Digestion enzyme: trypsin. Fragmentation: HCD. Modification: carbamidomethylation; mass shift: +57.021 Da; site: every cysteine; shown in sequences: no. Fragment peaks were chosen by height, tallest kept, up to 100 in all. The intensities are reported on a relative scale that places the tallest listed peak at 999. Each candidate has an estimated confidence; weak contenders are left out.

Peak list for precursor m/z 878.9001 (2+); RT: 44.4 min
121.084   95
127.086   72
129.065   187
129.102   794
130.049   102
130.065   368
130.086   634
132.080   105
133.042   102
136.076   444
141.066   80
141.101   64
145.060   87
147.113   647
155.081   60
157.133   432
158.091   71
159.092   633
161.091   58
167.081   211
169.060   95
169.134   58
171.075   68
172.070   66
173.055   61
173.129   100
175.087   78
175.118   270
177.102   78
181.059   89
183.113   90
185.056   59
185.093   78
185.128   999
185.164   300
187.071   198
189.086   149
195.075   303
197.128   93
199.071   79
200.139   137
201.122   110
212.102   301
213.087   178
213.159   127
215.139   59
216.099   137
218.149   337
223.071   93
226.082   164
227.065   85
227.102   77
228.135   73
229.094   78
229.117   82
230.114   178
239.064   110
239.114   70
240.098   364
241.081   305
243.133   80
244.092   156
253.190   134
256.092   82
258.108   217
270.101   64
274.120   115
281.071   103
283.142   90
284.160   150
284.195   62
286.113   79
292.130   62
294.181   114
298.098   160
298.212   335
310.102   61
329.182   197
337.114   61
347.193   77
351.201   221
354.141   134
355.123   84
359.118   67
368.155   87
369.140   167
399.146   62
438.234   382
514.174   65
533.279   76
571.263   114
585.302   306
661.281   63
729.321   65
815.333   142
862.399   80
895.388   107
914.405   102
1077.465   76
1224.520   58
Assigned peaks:
y1 +K	147.113
y2 +A	218.149
y3 +E	347.193
b2 +TS	189.086
b7	815.333
b8 +V	914.405
b9 +Y	1077.465
y1-H2O	129.102
y1-NH3	130.086
y2-H2O	200.139
y2-NH3	201.122
y3-H2O	329.182
y9-NH3²⁺	571.263
b2-H2O	171.075
b3-H2O	284.160
a2	161.091
internal HTD	354.141
internal CHT	399.146
internal CHTD	514.174
imm. C(cam)	133.042
imm. Y	136.076
imm. W	159.092
Best hit: TSLCHTDVYFWEAK
Chance of being right: 99%
PTMs: only the fixed ones
Molecular formula: C80H113N19O24S
Intensity explained: 32%
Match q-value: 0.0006
Neutral mass: 1755.786 Da
Order not fixed by the main ion series: T1-S2, L3-D7, F10-W11